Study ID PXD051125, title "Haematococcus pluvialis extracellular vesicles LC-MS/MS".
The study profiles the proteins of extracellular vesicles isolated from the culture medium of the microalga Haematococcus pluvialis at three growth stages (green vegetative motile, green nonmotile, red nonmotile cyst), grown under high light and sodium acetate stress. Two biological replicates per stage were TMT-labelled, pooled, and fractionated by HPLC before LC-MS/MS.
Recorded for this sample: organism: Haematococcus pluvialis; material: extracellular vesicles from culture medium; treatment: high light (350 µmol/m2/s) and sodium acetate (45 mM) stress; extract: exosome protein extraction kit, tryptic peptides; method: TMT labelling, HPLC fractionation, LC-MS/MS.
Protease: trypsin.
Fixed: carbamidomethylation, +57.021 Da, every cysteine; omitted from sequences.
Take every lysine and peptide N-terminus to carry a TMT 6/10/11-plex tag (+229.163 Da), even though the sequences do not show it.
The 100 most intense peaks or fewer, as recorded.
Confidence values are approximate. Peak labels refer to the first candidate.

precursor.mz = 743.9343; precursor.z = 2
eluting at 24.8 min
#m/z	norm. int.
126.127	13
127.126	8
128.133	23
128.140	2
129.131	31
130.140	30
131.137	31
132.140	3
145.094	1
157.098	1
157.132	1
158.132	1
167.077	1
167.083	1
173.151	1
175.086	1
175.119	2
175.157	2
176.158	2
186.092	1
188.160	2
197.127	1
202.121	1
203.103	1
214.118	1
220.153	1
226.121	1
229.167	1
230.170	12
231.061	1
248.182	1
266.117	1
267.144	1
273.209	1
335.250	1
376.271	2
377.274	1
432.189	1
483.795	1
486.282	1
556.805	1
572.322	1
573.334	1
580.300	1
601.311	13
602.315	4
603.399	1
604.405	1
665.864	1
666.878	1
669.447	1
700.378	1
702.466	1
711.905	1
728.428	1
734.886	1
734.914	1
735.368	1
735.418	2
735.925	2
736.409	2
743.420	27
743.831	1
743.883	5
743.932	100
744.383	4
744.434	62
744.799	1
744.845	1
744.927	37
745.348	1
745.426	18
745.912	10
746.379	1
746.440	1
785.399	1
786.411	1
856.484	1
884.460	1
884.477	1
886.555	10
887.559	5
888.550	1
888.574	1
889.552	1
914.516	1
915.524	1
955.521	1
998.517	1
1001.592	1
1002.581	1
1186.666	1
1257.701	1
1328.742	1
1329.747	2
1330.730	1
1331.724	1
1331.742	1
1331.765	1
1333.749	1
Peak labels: [(126.127, "reporter"), (127.126, "reporter"), (128.133, "reporter"), (128.140, "reporter"), (129.131, "reporter"), (130.140, "reporter"), (131.137, "reporter"), (132.140, "reporter+i"), (230.170, "whole tag"), (273.209, "a1"), (376.271, "y1"), (486.282, "b4"), (556.805, "y9-17^2"), (601.311, "b5"), (602.315, "b5+i"), (603.399, "y3"), (604.405, "y3+i"), (702.466, "y4"), (734.914, "prec-18^2"), (735.418, "prec-17^2"), (735.925, "prec-17^2+i"), (743.932, "prec^2"), (744.434, "prec^2+i"), (785.399, "b7"), (884.460, "b8"), (886.555, "y6"), (887.559, "y6+i"), (998.517, "b9"), (1001.592, "y7"), (1186.666, "y10")]
What it could be:
#1 AGGADPSVNIK | high, 99%
Modified residues: only the fixed ones
Calculated mass: 1485.8557 Da
Intensity explained: 71%
Bonds covered: 7 of 10
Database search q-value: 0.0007
Observed mass: 1485.854 Da
Order not fixed by the main ion series: G2-A4, P6-S7